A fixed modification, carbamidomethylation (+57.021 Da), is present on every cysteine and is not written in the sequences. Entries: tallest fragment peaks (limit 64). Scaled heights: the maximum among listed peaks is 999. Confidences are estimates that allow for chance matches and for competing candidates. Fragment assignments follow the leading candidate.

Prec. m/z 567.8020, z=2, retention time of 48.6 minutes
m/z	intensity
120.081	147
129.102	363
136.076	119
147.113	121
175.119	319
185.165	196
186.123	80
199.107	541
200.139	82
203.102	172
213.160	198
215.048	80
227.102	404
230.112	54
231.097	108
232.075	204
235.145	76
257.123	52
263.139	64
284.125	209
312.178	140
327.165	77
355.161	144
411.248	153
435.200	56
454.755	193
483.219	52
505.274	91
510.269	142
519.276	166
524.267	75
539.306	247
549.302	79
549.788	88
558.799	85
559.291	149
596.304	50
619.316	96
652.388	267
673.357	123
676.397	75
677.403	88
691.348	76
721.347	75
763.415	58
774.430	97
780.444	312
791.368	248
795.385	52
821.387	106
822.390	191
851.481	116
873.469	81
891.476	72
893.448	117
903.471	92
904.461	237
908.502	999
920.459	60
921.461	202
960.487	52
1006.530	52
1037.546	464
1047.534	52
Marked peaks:
ion	m/z
y1	175.119
y2	312.178
y3	411.248
y4	539.306
y5	652.388
y6	780.444
y7	851.481
y8	908.502
y8++	454.755
y9	1037.546
y9++	519.276
b2	227.102
b3	284.125
b4	355.161
b5	483.219
b6	596.304
b9	960.487
y6-NH3	763.415
y8-NH3	891.476
y9-H2O++	510.269
a2	199.107
a4	327.165
precursor-H2O++	558.799
precursor-NH3++	559.291
internal-GAQ	257.123
Possible identities:
1) PEGAQLQVHR, very high, 99%
Calculated mass: 1133.5942 Da
Precursor mass error: -4.1 ppm
Explained intensity: 54%
Bond coverage: 9 of 9
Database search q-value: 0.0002
Observed mass: 1133.589 Da
Order taken from the database: none

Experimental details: Sample: Cricetulus griseus. Conditions of this sample: strain: CHO-K1 (monoclonal antibody producing); material: cells; medium: SFM-II; treatment: 37 °C (no shift). Digestion: trypsin. The spectra come from Orbitrap Eclipse, and fragmentation was by HCD.